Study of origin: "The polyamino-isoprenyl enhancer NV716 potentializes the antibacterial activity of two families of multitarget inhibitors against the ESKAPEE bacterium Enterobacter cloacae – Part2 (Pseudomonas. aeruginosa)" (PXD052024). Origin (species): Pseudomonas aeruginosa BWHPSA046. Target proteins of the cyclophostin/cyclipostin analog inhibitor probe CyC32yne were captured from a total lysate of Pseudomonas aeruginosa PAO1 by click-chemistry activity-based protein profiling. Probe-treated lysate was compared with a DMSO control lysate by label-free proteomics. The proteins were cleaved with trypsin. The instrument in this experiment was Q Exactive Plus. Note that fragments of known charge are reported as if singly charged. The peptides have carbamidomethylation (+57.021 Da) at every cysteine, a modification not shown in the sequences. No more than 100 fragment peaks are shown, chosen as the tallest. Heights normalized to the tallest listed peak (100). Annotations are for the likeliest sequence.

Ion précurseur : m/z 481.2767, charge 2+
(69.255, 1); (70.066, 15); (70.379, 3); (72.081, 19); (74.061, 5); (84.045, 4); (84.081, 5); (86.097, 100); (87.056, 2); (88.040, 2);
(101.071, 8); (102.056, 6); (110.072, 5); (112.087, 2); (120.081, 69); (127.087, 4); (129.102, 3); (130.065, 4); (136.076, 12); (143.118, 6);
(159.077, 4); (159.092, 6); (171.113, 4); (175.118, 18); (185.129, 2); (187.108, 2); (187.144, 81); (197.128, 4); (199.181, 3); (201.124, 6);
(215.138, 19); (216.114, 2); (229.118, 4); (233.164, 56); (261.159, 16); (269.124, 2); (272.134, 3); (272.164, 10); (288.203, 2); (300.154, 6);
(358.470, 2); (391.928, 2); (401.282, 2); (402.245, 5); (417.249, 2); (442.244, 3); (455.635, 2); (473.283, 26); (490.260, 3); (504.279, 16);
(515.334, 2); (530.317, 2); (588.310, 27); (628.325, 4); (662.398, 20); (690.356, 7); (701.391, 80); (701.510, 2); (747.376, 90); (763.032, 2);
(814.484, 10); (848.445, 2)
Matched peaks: [(175.12, "y1"), (402.25, "y3"), (473.28, "y4"), (588.31, "y5"), (701.39, "y6"), (814.48, "y7"), (261.16, "b2"), (233.16, "a2"), (201.12, "internal LD-CO"), (229.12, "internal LD"), (300.15, "internal LDA"), (72.08, "Imm-V"), (84.05, "Imm-Q-NH3"), (86.10, "Imm-L/I"), (88.04, "Imm-D"), (101.07, "Imm-Q"), (112.09, "Imm-R-NH3"), (120.08, "Imm-F")]
Proposed peptide: FLLDAQVR
Certainty: confident, 99%
Modified residues: none
Chemical formula: C44H72N12O12
Explained intensity: 55%
Bonds covered: 6 of 7
From protein: NAD kinase (nadK, Q9HZC0)
Location: 126-133
Species: Pseudomonas aeruginosa
Precursor neutral mass: 960.539 Da
Residues whose order the peaks leave open: Q6-V7